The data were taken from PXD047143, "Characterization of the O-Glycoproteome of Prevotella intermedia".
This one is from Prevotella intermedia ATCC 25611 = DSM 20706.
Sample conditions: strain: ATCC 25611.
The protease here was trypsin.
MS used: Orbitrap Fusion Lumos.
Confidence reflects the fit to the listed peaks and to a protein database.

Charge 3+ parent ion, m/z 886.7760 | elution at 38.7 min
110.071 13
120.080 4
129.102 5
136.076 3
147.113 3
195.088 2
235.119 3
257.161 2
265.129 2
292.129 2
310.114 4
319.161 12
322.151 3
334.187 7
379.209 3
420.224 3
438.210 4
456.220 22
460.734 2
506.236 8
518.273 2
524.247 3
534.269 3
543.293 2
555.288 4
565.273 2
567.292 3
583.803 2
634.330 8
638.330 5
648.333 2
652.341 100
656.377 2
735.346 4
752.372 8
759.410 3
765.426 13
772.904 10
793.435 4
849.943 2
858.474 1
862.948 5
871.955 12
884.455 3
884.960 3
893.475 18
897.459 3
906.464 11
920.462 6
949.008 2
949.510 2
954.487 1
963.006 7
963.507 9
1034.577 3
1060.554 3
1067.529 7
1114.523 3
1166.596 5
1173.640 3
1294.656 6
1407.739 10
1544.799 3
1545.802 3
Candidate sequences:
1) KGAYFANPAFVQIHPTC(triox)IPVHGDK (high)
Modified residues: trioxidation on C17
Chemical formula: C121H180N32O34S
Calculated mass: 2657.3060 Da
Precursor mass error: +0.0 ppm
Intensity explained: 78%
Bonds covered: 18 of 23
Source protein: succinate dehydrogenase (sdhA, A0A0S3UKA6)
Residues the ladder does not order: K1-A3, P8-A9, P15-T16, G22-D23
Labelled peaks:
110.071 13 imm. H
120.080 4 b3-18^2
129.102 5 y1-18
136.076 3 imm. Y
147.113 3 y1
195.088 2 int HG
235.119 3 int HP
257.161 2 b3
265.129 2 unknown
292.129 2 int GAY
310.114 4 int HGD
319.161 12 y3
322.151 3 unknown
334.187 7 int PVH
379.209 3 int QIH
420.224 3 b4
438.210 4 y4-18
456.220 22 y4
460.734 2 b9^2
506.236 8 int PVHGD
518.273 2 unknown
524.247 3 unknown
534.269 3 b10^2
543.293 2 int PAFVQ
555.288 4 y5
565.273 2 unknown
567.292 3 b5
583.803 2 b11^2
634.330 8 y6-18
638.330 5 b6
648.333 2 unknown
652.341 100 y6
656.377 2 int PAFVQI
735.346 4 b7-17
752.372 8 b7
759.410 3 unknown
765.426 13 y7
772.904 10 b14^2
793.435 4 unknown
849.943 2 unknown
858.474 1 unknown
862.948 5 b16-18^2
871.955 12 b16^2
884.455 3 unknown
884.960 3 unknown
893.475 18 unknown
897.459 3 unknown
906.464 11 unknown
920.462 6 b9
949.008 2 unknown
949.510 2 unknown
954.487 1 unknown
963.006 7 unknown
963.507 9 unknown
1034.577 3 unknown
1060.554 3 unknown
1067.529 7 b10
1114.523 3 y10
1166.596 5 b11
1173.640 3 unknown
1294.656 6 b12
1407.739 10 b13
1544.799 3 b14
1545.802 3 b14 13C